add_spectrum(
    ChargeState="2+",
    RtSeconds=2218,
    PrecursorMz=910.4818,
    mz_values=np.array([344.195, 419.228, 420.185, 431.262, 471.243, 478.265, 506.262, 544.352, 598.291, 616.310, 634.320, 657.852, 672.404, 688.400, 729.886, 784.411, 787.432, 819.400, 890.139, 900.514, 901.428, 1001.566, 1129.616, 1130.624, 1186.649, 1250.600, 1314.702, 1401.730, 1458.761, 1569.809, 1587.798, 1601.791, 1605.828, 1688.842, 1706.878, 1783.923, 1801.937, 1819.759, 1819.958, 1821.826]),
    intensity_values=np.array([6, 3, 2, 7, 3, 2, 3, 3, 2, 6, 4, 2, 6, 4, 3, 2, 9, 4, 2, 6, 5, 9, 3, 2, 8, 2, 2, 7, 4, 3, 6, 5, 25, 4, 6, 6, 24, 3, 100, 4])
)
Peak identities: 431.262 y4, 544.352 y5 +L, 672.404 y6 +Q, 787.432 y7 +D, 900.514 y8 +L, 1001.566 y9 +T, 1129.616 y10 +Q, 1186.649 y11 +G, 1314.702 y12 +Q, 657.852 y12²⁺, 1401.730 y13 +S, 1458.761 y14 +G, 729.886 y14²⁺, 1605.828 y15 +F, 1706.878 y16 +T, 419.228 b4, 506.262 b5 +S, 634.320 b6 +Q, 819.400 b8 +GQ, 1587.798 y15-H2O, 1688.842 y16-H2O, 344.195 b3-H2O, 616.310 b6-H2O, 478.265 a5, 1819.958 prec, 1130.624 y10+i
Peptide: LTFGSQGQTLDQLNVAK (confidence 0.99)
Mods: none
Molecular formula: C79H130N22O27
Calculated monoisotopic mass: 1818.9476 Da
Precursor error: +0.8 ppm
Backbone bonds with an ion: 13 of 16
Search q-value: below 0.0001
Species: Caulobacter vibrioides

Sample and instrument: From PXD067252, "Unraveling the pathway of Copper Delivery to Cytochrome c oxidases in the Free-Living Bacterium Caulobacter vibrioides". The sample comes from Caulobacter vibrioides NA1000. Recorded for this sample: strain: NA1000; material: whole cells. Cleavage enzyme: trypsin. Which instrument? timsTOF Pro.